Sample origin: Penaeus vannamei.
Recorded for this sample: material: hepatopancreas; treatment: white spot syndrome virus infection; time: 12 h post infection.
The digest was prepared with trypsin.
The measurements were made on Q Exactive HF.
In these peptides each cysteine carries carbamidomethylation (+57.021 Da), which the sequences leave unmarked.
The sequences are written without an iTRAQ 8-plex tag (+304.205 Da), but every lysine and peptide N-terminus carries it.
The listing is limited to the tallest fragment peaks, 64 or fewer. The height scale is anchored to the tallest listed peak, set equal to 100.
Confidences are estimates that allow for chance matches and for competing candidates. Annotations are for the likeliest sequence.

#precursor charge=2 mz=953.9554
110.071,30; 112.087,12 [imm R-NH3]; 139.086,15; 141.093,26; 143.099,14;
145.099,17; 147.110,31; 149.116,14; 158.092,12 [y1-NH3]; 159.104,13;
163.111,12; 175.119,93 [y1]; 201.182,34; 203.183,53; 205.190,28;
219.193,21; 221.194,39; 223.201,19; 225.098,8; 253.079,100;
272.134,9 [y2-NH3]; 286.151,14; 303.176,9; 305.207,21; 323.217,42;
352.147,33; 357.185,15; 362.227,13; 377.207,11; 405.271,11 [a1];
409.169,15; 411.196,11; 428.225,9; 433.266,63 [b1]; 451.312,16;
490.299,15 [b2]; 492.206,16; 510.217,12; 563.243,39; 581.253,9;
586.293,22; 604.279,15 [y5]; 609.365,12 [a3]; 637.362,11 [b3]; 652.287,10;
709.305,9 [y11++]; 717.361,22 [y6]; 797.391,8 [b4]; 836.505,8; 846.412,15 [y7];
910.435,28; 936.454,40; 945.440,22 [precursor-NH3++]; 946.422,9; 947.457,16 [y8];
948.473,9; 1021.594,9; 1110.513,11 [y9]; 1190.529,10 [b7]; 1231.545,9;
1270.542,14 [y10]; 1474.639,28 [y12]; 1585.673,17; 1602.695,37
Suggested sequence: QGFCYTEINSNNR [secure]
Explained intensity: 30%; Bond coverage: 9 of 12; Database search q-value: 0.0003; From protein: Putative fibrillin-2-like (C7M84_002386, A0A3R7PW33); Observed mass: 1905.896 Da; Order not shown by the fragments: N9-N12